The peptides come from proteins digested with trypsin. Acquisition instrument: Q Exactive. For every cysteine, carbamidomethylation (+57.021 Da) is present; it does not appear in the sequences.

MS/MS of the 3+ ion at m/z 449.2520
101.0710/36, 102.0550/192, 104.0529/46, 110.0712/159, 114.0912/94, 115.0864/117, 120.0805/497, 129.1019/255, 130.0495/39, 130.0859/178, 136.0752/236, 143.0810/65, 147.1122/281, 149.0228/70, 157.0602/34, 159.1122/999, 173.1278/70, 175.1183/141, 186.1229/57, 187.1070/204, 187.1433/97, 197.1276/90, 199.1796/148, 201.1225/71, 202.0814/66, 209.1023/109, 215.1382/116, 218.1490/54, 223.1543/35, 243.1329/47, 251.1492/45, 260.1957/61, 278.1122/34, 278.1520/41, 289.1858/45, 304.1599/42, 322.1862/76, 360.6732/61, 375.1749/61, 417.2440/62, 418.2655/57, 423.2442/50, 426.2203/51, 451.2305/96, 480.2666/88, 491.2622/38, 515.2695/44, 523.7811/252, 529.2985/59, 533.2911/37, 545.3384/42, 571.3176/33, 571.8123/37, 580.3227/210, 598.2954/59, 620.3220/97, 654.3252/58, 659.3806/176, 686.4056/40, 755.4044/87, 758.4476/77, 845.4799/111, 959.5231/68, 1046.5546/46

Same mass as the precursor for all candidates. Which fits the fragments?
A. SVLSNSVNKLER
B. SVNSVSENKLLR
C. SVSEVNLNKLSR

Answer: A, SVLSNSVNKLER.

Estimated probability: 0.99
Peak identities: 175.1183 y1+; 304.1599 y2+; 417.2440 y3+; 545.3384 y4+; 659.3806 y5+; 758.4476 y6+; 845.4799 y7+; 423.2442 y7++; 959.5231 y8+; 480.2666 y8++; 1046.5546 y9+; 523.7811 y9++; 580.3227 y10++; 187.1070 b2+; 515.2695 y9-NH3++; 571.3176 y10-H2O++; 571.8123 y10-NH3++; 159.1122 a2+; 102.0550 E immonium